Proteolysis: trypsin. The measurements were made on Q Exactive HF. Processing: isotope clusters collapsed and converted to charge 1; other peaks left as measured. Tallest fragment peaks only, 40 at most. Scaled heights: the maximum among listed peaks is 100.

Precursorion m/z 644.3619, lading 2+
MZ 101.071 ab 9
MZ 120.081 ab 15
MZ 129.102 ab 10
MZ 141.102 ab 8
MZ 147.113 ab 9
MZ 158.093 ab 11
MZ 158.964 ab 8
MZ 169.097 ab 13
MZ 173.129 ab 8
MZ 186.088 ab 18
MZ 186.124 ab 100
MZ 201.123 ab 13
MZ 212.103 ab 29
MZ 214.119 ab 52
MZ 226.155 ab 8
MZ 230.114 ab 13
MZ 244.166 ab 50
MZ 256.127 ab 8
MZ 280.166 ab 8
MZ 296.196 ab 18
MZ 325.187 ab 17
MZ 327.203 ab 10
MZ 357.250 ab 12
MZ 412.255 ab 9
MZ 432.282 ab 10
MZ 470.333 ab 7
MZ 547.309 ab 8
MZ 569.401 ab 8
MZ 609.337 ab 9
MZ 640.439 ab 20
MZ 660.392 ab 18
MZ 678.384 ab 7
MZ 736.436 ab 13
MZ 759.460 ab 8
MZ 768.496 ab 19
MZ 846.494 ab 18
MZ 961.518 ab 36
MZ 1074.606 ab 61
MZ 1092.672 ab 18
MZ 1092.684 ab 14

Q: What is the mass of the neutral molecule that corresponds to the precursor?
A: 1286.709 Da, found by subtracting 1.00728 from the m/z and multiplying the difference by 2.

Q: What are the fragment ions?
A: y1 +K 147.11, y4 +ATL 432.28, y5 +D 547.31, y6 +I 660.39, y7 +V 759.46, y8 +S 846.49, y9 +D 961.52, y10 +L 1074.61, b2 +NV 214.12, b3 +L 327.20, y1-H2O 129.10, a2 186.12

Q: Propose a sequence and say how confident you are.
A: NVLDSVIDATLK
Confidence: 99%

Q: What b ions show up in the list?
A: b2 and b3.

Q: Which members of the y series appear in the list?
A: y1, y4, y5, y6, y7, y8, y9 and y10.

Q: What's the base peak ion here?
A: The ion observed at m/z 186.124 is a2. It represents the first 2 residues (NV), charge 1+, minus CO.

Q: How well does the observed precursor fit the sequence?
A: The m/z should be 644.3614 in theory, so the error is +0.8 ppm.